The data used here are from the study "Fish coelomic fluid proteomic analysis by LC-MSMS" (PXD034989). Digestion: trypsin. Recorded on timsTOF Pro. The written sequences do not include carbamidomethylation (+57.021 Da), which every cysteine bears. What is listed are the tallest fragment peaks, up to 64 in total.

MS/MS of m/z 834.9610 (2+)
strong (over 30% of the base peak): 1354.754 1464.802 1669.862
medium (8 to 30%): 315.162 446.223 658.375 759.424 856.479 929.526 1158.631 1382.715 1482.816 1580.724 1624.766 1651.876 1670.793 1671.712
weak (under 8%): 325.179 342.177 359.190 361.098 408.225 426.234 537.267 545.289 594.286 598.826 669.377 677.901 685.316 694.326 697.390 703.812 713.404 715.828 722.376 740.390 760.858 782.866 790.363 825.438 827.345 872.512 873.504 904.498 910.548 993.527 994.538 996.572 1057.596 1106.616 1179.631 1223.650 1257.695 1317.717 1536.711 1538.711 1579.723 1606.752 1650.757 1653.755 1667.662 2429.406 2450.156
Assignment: SVQPVTQGLTLVSPDK - almost certain
Elemental formula: C73H125N19O25; Calculated monoisotopic mass: 1667.9094 Da; Mass error: -1.2 ppm; Intensity explained: 51%; Cleavages seen: 12 of 15; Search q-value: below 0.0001
Explained peaks: 1354.754 is y13; 1464.802 is y14-H2O; 929.526 is y9; 446.223 is y4; 1482.816 is y14; 759.424 is y7; 315.162 is b3; 1158.631 is y11; 658.375 is y6; 669.377 is y13-NH3²⁺; 359.190 is y3; 1057.596 is y10; 545.289 is y5; 740.390 is b7; 722.376 is b7-H2O; 1257.695 is y12; 872.512 is y8; 1106.616 is b11-H2O; 426.234 is int. QPVT; 993.527 is b10-H2O